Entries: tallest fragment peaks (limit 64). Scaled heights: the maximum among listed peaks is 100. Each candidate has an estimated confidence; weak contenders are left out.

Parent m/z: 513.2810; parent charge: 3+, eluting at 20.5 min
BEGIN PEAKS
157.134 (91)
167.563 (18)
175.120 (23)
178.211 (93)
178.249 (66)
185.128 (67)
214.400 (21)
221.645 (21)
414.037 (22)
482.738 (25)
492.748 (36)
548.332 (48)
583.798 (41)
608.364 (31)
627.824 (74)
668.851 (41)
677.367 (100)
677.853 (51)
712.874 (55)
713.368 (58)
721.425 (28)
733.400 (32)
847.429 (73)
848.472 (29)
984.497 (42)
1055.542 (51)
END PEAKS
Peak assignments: a2 at 157.13; y1 at 175.12; b2 at 185.13; y8^2 at 492.75; y10-NH3^2 at 583.80; y11^2 at 627.82; y12-NH3^2 at 668.85; y12^2 at 677.37; y13^2 at 712.87; y6 at 733.40; y7 at 847.43; y8 at 984.50; y9 at 1055.54
Peptide candidates:
* LAVAQAHNANPLYR, probability 99%
Mass error: +3.3 ppm | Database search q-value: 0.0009 | From protein: Uncharacterized protein (I4F81_009152, A0ACC3C9I3) | Residues: 376-389 | Measured neutral mass: 1536.821 Da | Residues the ladder does not order: A4-Q5, A9-Y13

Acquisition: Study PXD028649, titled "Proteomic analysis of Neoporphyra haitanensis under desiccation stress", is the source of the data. Sample: Pyropia haitanensis. Sample conditions: material: thalli; treatment: hydrated (control). Digestion: trypsin. Instrument: Orbitrap Fusion Lumos, HCD.